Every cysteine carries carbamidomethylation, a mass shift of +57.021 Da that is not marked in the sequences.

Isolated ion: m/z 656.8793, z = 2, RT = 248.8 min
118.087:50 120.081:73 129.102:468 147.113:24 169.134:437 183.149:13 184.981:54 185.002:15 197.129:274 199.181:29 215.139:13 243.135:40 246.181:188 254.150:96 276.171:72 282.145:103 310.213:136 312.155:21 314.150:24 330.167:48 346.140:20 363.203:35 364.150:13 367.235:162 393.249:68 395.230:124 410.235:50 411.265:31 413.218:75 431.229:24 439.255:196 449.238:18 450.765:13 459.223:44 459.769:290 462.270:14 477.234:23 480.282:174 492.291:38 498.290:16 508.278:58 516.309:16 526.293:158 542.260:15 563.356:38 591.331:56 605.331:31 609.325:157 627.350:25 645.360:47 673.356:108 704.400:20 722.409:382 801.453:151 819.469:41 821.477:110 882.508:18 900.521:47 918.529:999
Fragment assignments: 118.087: y1, 120.081: F immonium, 169.134: int PV-CO, 197.129: int PV, 215.139: int LE-CO, 243.135: int LE, 246.181: y2, 254.150: a3, 276.171: int FK, 282.145: b3, 310.213: int LPV, 312.155: int LES-H2O, 330.167: int LES, 346.140: int ESF-H2O, 363.203: int SFK, 364.150: int ESF, 367.235: a4, 393.249: y3, 395.230: b4, 439.255: int PVLE, 450.765: y8-H2O++, 459.769: y8++, 462.270: y4-H2O, 477.234: int LESF, 480.282: y4, 516.309: y9++, 609.325: y5, 673.356: int PVLESF, 704.400: y6-H2O, 722.409: y6, 821.477: y7, 900.521: y8-H2O, 918.529: y8
Top candidate: [-17.0265]-QGLLPVLESFKV (confident, 99%)
Calculated mass: 1311.7438 Da
Matched intensity: 74%
Bond coverage: 9 of 11
Species: Homo sapiens
Residues whose order the peaks leave open: Q1-L3

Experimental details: The biological source of the sample is Homo sapiens. Conditions of this sample: material: high-grade serous ovarian tumour tissue; clinical group: high-grade serous ovarian cancer. Fragmentation = HCD.